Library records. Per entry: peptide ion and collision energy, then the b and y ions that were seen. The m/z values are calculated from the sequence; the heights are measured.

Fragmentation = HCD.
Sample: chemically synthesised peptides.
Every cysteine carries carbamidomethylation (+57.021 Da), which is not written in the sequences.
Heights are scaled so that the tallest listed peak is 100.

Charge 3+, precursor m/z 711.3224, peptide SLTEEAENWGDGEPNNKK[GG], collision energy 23
'1418.571' '1' [b13], '1372.624' '2' [y11], '1258.581' '3' [y10]
'1072.502' '14' [y9], '1060.458' '2' [b9], '1015.480' '5' [y8]
'966.422' '100' [y16++], '915.898' '26' [y15++], '900.453' '8' [y7]
'874.379' '2' [b8], '851.377' '33' [y14++], '786.856' '20' [y13++]
'760.336' '2' [b7], '751.337' '10' [y12++], '714.389' '46' [y5]
'686.816' '8' [y11++], '631.293' '2' [b6], '629.794' '5' [y10++]
'617.337' '2' [y4], '560.256' '4' [b5], '536.755' '4' [y9++]
'508.244' '2' [y8++], '503.294' '2' [y3], '450.730' '2' [y7++]
'389.251' '1' [y2], '357.698' '21' [y5++], '302.171' '9' [b3]
'201.123' '27' [b2]

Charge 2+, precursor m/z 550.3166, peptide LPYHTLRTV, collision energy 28
'986.542' '13' [y8], '889.489' '40' [y7], '726.426' '38' [y6]
'612.314' '2' [b5], '589.367' '34' [y5], '511.266' '6' [b4]
'493.775' '100' [y8++], '491.777' '5' [b8++], '488.319' '7' [y4]
'445.248' '20' [y7++], '441.253' '5' [b7++], '375.235' '3' [y3]
'374.207' '4' [b3], '363.716' '28' [y6++], '219.134' '2' [y2]
'211.144' '15' [b2], '118.086' '1' [y1], '110.071' '3' [imm(H)]

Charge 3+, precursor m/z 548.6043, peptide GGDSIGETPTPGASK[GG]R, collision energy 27
'1028.548' '2' [y9], '927.501' '25' [y8], '915.405' '8' [b10]
'830.448' '6' [y7], '814.358' '2' [b9], '765.381' '2' [y14++]
'729.400' '83' [y6], '717.305' '8' [b8], '707.868' '5' [y13++]
'664.352' '11' [y12++], '632.347' '18' [y5], '616.257' '3' [b7]
'607.810' '27' [y11++], '579.299' '2' [y10++], '575.326' '5' [y4]
'514.778' '27' [y9++], '504.289' '8' [y3], '487.215' '2' [b6]
'464.254' '38' [y8++], '430.193' '9' [b5], '417.257' '2' [y2]
'415.728' '4' [y7++], '365.204' '100' [y6++], '317.109' '19' [b4]
'230.077' '11' [b3], '175.119' '2' [y1], '115.050' '5' [b2]